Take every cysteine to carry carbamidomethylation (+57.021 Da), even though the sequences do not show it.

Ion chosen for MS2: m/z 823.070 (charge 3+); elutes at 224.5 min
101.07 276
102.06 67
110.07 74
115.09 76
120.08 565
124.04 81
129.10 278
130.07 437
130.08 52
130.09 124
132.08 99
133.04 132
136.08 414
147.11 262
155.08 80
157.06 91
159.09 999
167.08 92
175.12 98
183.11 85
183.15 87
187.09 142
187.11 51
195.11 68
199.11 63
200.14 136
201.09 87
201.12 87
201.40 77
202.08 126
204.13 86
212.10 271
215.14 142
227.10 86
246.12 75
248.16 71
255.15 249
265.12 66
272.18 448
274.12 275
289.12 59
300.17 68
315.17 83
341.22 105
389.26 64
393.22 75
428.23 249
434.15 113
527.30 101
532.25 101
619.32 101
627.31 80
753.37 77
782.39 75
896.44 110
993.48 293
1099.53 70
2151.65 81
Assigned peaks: immonium Q (101.07); immonium E (102.06); y1-H2O (129.10); y1-NH3 (130.09); immonium C(cam) (133.04); immonium Y (136.08); y1 (147.11); immonium W (159.09); y2 (248.16); a2 (272.18); b2 (300.17); int LSN (315.17); int LQV (341.22); b3 (428.23); int CSW (434.15); b4 (527.30); y9-NH3 2+ (532.25); y5 (619.32); y6 (782.39); y7 (896.44); y8 (993.48)
Potential peptides:
1. WLQVLCSWLSNSPNYEEITK (confidence 0.90)
Formula: C112H167N27O34S
Matched intensity: 50%
Protein match: Tuftelin-interacting protein 11 (TFIP11, Q9UBB9)
Position in protein: 662-681
Species: Homo sapiens

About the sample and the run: Organism: Homo sapiens. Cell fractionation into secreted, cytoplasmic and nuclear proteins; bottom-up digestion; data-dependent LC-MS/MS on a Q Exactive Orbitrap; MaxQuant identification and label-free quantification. Experimental condition: strain: primary human umbilical vein endothelial cells (HUVEC); material: cells; extract: nuclear protein fraction; treatment: untreated control; method: Q Exactive, data-dependent label-free. The digestion used trypsin. Precursors were fragmented using HCD.